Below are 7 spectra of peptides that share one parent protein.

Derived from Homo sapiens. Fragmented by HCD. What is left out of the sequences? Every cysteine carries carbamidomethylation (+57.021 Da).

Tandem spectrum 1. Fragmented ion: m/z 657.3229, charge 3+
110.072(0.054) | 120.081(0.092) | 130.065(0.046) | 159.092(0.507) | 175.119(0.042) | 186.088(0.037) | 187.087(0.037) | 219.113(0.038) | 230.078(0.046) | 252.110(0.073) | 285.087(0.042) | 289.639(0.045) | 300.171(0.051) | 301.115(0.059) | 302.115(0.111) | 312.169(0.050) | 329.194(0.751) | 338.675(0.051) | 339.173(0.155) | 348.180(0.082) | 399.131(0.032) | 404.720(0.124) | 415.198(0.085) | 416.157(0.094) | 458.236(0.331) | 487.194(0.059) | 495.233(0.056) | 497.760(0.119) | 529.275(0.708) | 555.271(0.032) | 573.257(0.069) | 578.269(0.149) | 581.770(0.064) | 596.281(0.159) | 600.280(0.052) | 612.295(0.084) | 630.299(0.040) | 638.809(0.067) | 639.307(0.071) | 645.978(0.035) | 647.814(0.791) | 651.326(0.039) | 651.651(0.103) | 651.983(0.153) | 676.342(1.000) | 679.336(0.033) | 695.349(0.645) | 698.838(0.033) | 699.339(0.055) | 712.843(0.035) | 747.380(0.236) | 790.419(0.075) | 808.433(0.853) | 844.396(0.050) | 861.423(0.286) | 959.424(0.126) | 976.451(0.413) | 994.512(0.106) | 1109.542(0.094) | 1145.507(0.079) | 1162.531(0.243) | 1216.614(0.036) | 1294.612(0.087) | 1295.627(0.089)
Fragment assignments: y1 +R = 175.119 | y3 +PG = 329.194 | y4 +E = 458.236 | y5 +A = 529.275 | y6 +F = 676.342 | y6++ = 338.675 | y7 +A = 747.380 | y8 +N = 861.423 | y9 +D = 976.451 | y10 +W = 1162.531 | y10++ = 581.770 | b2 +HN = 252.110 | b5 +ATA = 495.233 | b6 +T = 596.281 | b7 +V = 695.349 | b7++ = 348.180 | b8 +L = 808.433 | b8++ = 404.720 | b9 +W = 994.512 | b9++ = 497.760 | b10 +D = 1109.542 | b10++ = 555.271 | b11++ +N = 612.295 | b12 +A = 1294.612 | b12++ = 647.814 | y3-NH3 = 312.169 | y8-NH3 = 844.396 | y9-NH3 = 959.424 | y10-NH3 = 1145.507 | y10-NH3++ = 573.257 | y12-NH3++ = 679.336 | b6-H2O = 578.269 | b6-H2O++ = 289.639 | b7-H2O++ = 339.173 | b8-H2O = 790.419 | b12-H2O++ = 638.809 | b12-NH3++ = 639.307 | precursor-H2O+++ = 651.326 | precursor-NH3+++ = 651.651 | internal NA = 186.088 | internal AF = 219.113 | internal DN = 230.078 | internal LW = 300.171 | internal DNA = 301.115 | internal WD = 302.115 | internal LWD = 415.198 | internal WDN = 416.157 | internal WDNA = 487.194 | H immonium = 110.072 | F immonium = 120.081 | W immonium = 159.092 | precursor-NH3+++ isotope = 651.983
Suggested sequence: HNATATVLWDNAFAEPGR
Posterior probability: 99%

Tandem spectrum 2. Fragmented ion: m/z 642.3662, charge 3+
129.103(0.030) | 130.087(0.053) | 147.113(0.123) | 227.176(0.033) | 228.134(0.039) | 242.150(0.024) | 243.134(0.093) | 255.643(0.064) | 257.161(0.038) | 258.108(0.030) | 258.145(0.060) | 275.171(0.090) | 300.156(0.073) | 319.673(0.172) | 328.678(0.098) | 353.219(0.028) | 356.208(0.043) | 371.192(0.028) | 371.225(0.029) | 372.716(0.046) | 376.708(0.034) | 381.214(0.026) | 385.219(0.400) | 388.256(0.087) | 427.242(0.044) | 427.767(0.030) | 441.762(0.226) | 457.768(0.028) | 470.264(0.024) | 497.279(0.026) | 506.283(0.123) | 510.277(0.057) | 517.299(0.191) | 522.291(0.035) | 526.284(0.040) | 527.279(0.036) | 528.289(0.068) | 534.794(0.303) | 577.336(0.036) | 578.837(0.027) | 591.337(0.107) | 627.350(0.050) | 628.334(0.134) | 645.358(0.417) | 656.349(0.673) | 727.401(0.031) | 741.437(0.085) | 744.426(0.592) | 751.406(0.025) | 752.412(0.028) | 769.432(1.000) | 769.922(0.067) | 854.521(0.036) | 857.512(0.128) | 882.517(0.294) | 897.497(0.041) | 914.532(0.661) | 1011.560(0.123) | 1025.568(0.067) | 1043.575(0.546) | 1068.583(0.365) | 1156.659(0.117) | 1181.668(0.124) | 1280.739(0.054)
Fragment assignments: y1 +K = 147.113 | y2 +Q = 275.171 | y3 +L = 388.256 | y4 +E = 517.299 | y5 +Q = 645.358 | y6 +V = 744.426 | y6++ = 372.716 | y7 +L = 857.512 | y8 +G = 914.532 | y8++ = 457.768 | y9 +E = 1043.575 | y9++ = 522.291 | y10 +L = 1156.659 | y10++ = 578.837 | b3 +RAQ = 356.208 | b4 +A = 427.242 | b5 +T = 528.289 | b6 +Q = 656.349 | b6++ = 328.678 | b7 +L = 769.432 | b7++ = 385.219 | b8 +L = 882.517 | b8++ = 441.762 | b9 +E = 1011.560 | b9++ = 506.283 | b10 +G = 1068.583 | b10++ = 534.794 | b11 +L = 1181.668 | b11++ = 591.337 | b12 +V = 1280.739 | y1-H2O = 129.103 | y1-NH3 = 130.087 | y2-H2O = 257.161 | y2-NH3 = 258.145 | y3-NH3 = 371.225 | y5-H2O = 627.350 | y5-NH3 = 628.334 | y6-NH3 = 727.401 | y8-NH3 = 897.497 | y9-H2O = 1025.568 | b5-H2O = 510.277 | b5-H2O++ = 255.643 | b6-H2O++ = 319.673 | b7-NH3 = 752.412 | b7-NH3++ = 376.708 | b9-H2O++ = 497.279 | b10-NH3++ = 526.284 | a7 = 741.437 | a8 = 854.521 | internal LL = 227.176 | internal VQ = 228.134 | internal QL = 242.150 | internal LE = 243.134 | internal QE = 258.108 | internal LEG = 300.156 | internal QEL = 371.192 | internal LVQE = 470.264
Suggested sequence: RAQATQLLEGLVQELQK
Posterior probability: 99%

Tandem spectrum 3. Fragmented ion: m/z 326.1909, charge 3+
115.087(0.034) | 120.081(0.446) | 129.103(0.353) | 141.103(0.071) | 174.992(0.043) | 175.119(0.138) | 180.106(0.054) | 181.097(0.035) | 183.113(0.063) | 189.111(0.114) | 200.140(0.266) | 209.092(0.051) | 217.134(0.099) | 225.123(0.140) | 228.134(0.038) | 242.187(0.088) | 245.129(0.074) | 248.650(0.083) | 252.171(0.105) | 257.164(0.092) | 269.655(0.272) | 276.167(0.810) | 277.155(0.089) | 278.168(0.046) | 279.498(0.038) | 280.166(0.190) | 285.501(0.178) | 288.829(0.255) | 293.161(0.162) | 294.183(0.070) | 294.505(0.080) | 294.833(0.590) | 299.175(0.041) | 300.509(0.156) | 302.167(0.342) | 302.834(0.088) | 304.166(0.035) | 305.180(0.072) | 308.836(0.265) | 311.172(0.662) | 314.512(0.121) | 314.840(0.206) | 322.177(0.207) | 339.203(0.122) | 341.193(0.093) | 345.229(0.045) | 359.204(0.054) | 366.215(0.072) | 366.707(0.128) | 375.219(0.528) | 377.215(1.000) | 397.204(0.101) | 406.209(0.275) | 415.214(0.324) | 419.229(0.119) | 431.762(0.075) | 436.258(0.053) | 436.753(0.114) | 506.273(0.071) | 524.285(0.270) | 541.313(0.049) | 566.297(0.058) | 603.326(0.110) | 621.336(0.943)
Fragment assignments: y1 +R = 175.119 | y2 +T = 276.167 | y3 +T = 377.215 | y3++ = 189.111 | y4 +F = 524.285 | y5 +P = 621.336 | y5++ = 311.172 | y6++ +K = 375.219 | y7++ +L = 431.762 | b2 +NL = 228.134 | y3-H2O = 359.204 | y3-H2O++ = 180.106 | y4-H2O = 506.273 | y5-H2O = 603.326 | y5-H2O++ = 302.167 | y6-H2O++ = 366.215 | y6-NH3++ = 366.707 | b3-NH3 = 339.203 | b4-NH3 = 436.258 | a2 = 200.140 | internal PF-CO = 217.134 | internal LK = 242.187 | internal PF = 245.129 | F immonium = 120.081
Suggested sequence: NLKPFTTR
Posterior probability: 99%

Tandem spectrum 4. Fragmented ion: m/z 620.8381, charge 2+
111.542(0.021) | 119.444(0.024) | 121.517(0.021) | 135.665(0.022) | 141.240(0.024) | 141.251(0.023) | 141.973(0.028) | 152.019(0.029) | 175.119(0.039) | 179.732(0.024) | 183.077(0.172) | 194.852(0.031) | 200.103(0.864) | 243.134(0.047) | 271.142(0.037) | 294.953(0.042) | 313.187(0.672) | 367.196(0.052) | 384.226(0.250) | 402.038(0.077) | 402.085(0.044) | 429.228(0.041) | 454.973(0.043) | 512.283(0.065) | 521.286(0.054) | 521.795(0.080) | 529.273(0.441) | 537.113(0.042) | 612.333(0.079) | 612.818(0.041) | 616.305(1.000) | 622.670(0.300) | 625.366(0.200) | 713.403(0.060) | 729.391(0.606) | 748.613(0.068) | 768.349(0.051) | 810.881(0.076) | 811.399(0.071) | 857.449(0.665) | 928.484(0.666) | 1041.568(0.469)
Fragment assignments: y1 +R = 175.119 | y4 +PQE = 529.273 | y5 +S = 616.305 | y6 +L = 729.391 | y7 +Q = 857.449 | y7++ = 429.228 | y8 +A = 928.484 | y9 +L = 1041.568 | y9++ = 521.286 | b2 +AQ = 200.103 | b3 +L = 313.187 | b4 +A = 384.226 | b5 +Q = 512.283 | b6 +L = 625.366 | b2-NH3 = 183.077 | b4-NH3 = 367.196
Suggested sequence: AQLAQLSPQER
Posterior probability: 99%

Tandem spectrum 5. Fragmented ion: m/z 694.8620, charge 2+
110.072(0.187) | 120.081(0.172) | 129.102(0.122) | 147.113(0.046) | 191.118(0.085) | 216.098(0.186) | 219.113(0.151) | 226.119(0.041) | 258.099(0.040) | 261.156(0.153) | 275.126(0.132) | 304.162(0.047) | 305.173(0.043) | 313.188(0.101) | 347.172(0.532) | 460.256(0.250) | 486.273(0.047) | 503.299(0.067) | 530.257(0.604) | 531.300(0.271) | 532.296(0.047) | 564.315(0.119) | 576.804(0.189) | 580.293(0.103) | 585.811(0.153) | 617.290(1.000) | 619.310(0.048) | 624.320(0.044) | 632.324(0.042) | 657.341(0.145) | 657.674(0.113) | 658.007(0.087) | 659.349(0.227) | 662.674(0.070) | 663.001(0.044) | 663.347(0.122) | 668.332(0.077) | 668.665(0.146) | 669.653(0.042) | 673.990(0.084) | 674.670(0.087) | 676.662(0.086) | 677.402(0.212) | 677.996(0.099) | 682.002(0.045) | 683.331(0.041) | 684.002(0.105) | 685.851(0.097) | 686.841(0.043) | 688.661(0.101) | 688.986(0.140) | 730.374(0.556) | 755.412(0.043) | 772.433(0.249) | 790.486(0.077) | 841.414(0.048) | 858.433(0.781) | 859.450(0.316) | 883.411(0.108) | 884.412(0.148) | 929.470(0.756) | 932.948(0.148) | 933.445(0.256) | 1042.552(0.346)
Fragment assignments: y2 +ER = 304.162 | y4 +PQ(deam) = 530.257 | y5 +S = 617.290 | y6 +L = 730.374 | y7 +Q = 858.433 | y8 +A = 929.470 | y9 +L = 1042.552 | y10++ +Q = 585.811 | b2 +FA = 219.113 | b3 +Q = 347.172 | b4 +L = 460.256 | b6 +AQ = 659.349 | b7 +L = 772.433 | y10-H2O++ = 576.804 | b7-NH3 = 755.412 | a2 = 191.118 | precursor-H2O++ = 685.851 | internal AQL = 313.188 | F immonium = 120.081
Suggested sequence: FAQLAQLSPQ(deam)ER
Posterior probability: 99%

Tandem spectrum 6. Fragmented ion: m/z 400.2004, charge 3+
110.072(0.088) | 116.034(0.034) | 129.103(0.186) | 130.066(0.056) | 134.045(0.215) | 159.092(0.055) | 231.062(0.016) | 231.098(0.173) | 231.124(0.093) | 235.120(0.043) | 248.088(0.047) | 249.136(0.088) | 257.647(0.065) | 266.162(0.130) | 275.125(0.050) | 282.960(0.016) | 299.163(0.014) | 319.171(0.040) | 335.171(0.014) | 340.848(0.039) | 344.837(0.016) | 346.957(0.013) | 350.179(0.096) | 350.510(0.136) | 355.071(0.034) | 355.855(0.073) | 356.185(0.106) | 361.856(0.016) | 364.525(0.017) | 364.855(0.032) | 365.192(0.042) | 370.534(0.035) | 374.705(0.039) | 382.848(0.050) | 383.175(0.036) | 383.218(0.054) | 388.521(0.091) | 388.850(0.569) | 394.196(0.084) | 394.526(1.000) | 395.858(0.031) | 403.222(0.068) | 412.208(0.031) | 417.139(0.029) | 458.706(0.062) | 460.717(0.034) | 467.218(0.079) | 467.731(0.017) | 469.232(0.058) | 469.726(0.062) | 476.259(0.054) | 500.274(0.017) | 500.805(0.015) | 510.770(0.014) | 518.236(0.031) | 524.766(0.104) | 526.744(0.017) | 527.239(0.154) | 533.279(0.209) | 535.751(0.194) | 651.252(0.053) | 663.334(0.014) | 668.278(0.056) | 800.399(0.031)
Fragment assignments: y1 +D = 134.045 | y2 +N = 248.088 | y5 +PHW = 668.278 | y7++ +HK = 467.218 | y8++ +H = 535.751 | b2 +KH = 266.162 | b3 +H = 403.222 | b6++ +KPH = 383.218 | b7++ +W = 476.259 | b8++ +N = 533.279 | y1-H2O = 116.034 | y2-NH3 = 231.062 | y3-NH3 = 417.139 | y5-NH3 = 651.252 | y7-NH3++ = 458.706 | y8-H2O++ = 526.744 | y8-NH3++ = 527.239 | b2-NH3 = 249.136 | b4-NH3++ = 257.647 | b6-NH3++ = 374.705 | b8-NH3++ = 524.766 | precursor-H2O+++ = 394.196 | precursor-NH3+++ = 394.526 | internal PH = 235.120 | internal HH = 275.125 | internal HHKP = 500.274 | H immonium = 110.072 | W immonium = 159.092
Suggested sequence: KHHKPHWND
Posterior probability: 99%

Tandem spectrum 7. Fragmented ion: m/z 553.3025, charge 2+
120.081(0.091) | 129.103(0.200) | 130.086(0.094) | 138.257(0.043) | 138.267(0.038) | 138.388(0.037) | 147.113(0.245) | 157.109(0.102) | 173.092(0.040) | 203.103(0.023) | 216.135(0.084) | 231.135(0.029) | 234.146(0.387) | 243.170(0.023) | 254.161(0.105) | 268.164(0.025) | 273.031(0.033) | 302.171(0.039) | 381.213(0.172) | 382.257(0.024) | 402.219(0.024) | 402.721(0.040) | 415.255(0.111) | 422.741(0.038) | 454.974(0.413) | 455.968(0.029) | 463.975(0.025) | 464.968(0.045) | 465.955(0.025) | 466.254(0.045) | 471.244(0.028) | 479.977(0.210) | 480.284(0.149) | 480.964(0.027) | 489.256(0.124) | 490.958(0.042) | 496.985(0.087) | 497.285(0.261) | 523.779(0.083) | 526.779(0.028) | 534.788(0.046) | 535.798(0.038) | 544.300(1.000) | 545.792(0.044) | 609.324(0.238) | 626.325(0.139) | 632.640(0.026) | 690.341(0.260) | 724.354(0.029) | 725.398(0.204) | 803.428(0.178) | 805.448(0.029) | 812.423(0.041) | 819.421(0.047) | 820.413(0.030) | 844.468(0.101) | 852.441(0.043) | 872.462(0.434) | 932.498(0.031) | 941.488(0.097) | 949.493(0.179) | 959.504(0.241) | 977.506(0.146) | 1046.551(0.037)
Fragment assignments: y1 +K = 147.113 | y2 +S = 234.146 | y3 +F = 381.213 | y4 +V = 480.284 | y5 +E = 609.324 | y6 +D = 724.354 | y7 +K = 852.441 | y8 +P = 949.493 | b2 +RP = 254.161 | b3 +K = 382.257 | b4 +D = 497.285 | b5 +E = 626.325 | b6 +V = 725.398 | b7 +F = 872.462 | b8 +S = 959.504 | y1-H2O = 129.103 | y1-NH3 = 130.086 | y2-H2O = 216.135 | y8-H2O++ = 466.254 | b8-H2O = 941.488 | b8-H2O++ = 471.244 | a7 = 844.468 | precursor-H2O++ = 544.300 | F immonium = 120.081
Suggested sequence: RPKDEVFSK
Posterior probability: 99%

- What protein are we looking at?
  Signal transducer and activator of transcription 5A (STAT5A, P42229).

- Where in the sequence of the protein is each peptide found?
  RAQATQLLEGLVQELQK (54-70), FAQLAQLSPQER (186-197), AQLAQLSPQER (187-197), HNATATVLWDNAFAEPGR (476-493), KHHKPHWND (583-591), NLKPFTTR (642-649), RPKDEVFSK (673-681).

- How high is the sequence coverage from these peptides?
  73 of 794 residues (9%).